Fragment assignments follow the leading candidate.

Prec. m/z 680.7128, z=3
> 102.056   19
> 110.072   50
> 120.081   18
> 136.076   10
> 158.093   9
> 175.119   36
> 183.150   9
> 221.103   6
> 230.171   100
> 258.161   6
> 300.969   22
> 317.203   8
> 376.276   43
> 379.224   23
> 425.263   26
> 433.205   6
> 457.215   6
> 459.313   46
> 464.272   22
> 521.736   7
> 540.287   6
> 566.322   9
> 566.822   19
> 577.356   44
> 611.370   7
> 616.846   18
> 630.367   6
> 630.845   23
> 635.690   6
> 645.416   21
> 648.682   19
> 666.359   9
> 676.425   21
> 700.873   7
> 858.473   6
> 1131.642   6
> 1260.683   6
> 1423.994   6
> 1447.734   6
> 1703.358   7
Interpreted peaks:
m/z 102.056: imm E
m/z 120.081: imm F
m/z 230.171: whole tag
m/z 258.161: b2^2+
m/z 376.276: y1
m/z 379.224: b4^2+
m/z 459.313: y2-CH4SO
m/z 566.322: b7^2+
m/z 611.370: b3-NH3
m/z 630.845: b8^2+
m/z 645.416: y4-CH4SO
m/z 666.359: b9^2+
m/z 700.873: b10-H2O^2+
m/z 1131.642: b7
m/z 1260.683: b8
Putative peptide: (tmt)-ERIEFLNEASVM(ox)K(tmt) (firm)
Mods: a TMT 6/10/11-plex tag on the N-terminus, oxidation on M12 and a TMT 6/10/11-plex tag on K13
Molecular formula: C84[13C]8H152N20[15N]2O27S
Precursor mass error: +1.9 ppm
Share of listed intensity explained: 47%
Bond coverage: 6 of 12
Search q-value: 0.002
Measured neutral mass: 2039.117 Da

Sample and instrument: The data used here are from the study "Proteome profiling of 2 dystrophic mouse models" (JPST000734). Source organism: Mus musculus. Experimental condition: strain: C57BL/6 background; material: tibialis anterior muscle; health: mixed: healthy and Duchenne muscular dystrophy models; time: 80 weeks of age; multiplexed genotypes: wild type, mdx, mdx52 (3 mice each); fraction: IEF fraction 64. Protease used: trypsin. These are HCD spectra acquired on Q Exactive.